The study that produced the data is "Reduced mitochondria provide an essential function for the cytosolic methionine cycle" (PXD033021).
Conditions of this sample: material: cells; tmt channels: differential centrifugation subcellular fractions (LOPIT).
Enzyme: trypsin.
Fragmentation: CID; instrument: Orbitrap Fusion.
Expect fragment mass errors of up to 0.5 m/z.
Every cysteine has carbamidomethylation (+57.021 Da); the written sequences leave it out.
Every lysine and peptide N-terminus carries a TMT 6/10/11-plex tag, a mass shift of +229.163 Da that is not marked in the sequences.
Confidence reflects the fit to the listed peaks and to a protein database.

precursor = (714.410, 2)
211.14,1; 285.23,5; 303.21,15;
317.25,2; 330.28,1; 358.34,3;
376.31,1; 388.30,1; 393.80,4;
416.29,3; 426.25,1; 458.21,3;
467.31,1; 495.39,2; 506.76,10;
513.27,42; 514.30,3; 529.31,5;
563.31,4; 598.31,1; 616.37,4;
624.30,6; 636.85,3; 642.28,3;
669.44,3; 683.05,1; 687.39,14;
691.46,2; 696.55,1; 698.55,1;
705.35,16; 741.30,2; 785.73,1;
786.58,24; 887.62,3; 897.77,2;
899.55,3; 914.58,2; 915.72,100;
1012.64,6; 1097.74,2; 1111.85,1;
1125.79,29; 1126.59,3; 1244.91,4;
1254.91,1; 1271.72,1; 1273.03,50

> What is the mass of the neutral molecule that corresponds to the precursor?
By the relation M = (m/z − 1.00728) × 2, M is 1426.805 Da.

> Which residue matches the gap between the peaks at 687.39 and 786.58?
The difference is 99.19, which corresponds to valine (V), residue mass 99.07.

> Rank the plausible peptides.
SVLSAVEPLFH (confidence 0.99)

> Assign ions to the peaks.
303.21: y2, 513.27: y4, 642.28: y5, 899.55: y8, 506.76: y9²⁺, 529.31: b3, 616.37: b4, 687.39: b5, 786.58: b6, 915.72: b7, 1125.79: b9, 1273.03: b10, 285.23: y2-H2O, 624.30: y5-H2O, 669.44: b5-H2O, 887.62: a7, 1244.91: a10, 705.35: prec-H2O²⁺, 514.30: y4+i, 1126.59: b9+i

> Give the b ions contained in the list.
b3, b4, b5, b6, b7, b9 and b10.

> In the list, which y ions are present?
y2, y4, y5, y8 and y9.